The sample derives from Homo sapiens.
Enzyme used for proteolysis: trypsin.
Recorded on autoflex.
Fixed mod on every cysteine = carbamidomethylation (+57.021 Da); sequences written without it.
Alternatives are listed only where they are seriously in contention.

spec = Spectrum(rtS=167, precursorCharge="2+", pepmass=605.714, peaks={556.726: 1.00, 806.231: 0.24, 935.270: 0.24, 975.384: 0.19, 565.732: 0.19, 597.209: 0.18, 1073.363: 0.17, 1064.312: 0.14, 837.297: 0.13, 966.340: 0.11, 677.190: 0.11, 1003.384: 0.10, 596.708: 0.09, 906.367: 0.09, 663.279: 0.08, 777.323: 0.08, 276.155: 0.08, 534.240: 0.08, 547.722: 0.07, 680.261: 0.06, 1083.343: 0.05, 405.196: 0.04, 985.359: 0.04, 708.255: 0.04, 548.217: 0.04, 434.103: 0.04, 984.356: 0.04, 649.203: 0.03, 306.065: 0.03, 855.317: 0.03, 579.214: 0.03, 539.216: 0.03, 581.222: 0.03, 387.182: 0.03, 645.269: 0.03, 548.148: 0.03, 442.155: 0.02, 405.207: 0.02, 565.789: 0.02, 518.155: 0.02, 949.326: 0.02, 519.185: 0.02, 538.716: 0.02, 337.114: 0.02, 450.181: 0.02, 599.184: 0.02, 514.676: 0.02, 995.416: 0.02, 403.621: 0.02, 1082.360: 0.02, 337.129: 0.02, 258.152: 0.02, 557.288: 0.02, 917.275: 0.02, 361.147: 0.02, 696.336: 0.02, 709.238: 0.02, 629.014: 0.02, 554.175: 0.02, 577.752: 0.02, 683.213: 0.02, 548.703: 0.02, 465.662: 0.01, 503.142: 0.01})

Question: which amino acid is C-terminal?
K (lysine).

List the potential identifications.
HS(+79.97)ENEEEEK
Match probability: 0.99
Alternative assignments: none in contention

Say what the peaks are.
276.155: y2; 387.182: y3-H2O; 403.621: b6++; 405.196: y3; 434.103: b3; 534.240: y4; 548.148: b4; 556.726: prec-H3PO4++; 579.214: b5-H3PO4; 596.708: prec-H2O++; 645.269: y5-H2O; 663.279: y5; 677.190: b5; 708.255: b6-H3PO4; 777.323: y6; 806.231: b6; 837.297: b7-H3PO4; 906.367: y7; 935.270: b7; 966.340: b8-H3PO4; 975.384: y8-H3PO4; 1064.312: b8; 1073.363: y8

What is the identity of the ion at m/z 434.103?
m/z 434.103 is b3: the first 3 residues (HSE), charge 1+.

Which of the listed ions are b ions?
b3, b4, b5, b6, b7 and b8.

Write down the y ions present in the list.
y2, y3, y4, y5, y6, y7 and y8.

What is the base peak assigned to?
At m/z 556.726 the ion is prec-H3PO4++, which denotes the whole peptide after loss of phosphoric acid.